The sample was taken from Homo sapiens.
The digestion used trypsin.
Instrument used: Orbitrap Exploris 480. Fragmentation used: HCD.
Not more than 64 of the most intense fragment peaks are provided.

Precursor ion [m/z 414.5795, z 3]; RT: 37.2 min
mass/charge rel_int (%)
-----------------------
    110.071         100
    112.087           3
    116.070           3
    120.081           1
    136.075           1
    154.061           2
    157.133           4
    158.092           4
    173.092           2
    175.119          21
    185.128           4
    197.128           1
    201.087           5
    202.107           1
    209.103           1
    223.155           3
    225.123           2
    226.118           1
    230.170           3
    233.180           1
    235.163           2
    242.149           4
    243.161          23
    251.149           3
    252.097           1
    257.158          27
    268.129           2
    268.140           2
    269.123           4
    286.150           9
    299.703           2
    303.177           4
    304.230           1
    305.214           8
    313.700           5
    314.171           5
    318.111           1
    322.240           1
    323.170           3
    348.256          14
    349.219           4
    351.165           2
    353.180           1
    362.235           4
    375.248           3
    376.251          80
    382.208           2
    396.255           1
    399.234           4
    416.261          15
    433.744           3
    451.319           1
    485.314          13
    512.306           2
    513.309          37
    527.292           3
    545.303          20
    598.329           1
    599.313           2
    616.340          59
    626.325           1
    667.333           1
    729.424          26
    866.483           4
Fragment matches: 175.12: y(1) | 303.18: y(2) | 416.26: y(3) | 545.30: y(4) | 616.34: y(5) | 729.42: y(6) | 866.48: y(7) | 433.74: y(7)(2+) | 376.25: b(1) | 513.31: b(2) | 257.16: b(2)(2+) | 313.70: b(3)(2+) | 349.22: b(4)(2+) | 158.09: y(1)-17 | 286.15: y(2)-17 | 399.23: y(3)-17 | 527.29: y(4)-18 | 598.33: y(5)-18 | 599.31: y(5)-17 | 348.26: a(1) | 485.31: a(2) | 157.13: internal-LA-28 | 173.09: internal-AE-28 | 185.13: internal-LA | 201.09: internal-AE | 223.16: internal-HL-28 | 242.15: internal-LQ | 251.15: internal-HL | 314.17: internal-LAE | 110.07: imm. H | 112.09: imm. R-17 | 305.21: tag ion
Plausible peptides: {"(+304.21)-AHLAELQR": "99%"}
Mods: a TMTpro tag on the N-terminus; Theoretical neutral mass: 1240.7213 Da; Cleavages seen: 7 of 7; Species: Homo sapiens; Measured neutral mass: 1240.717 Da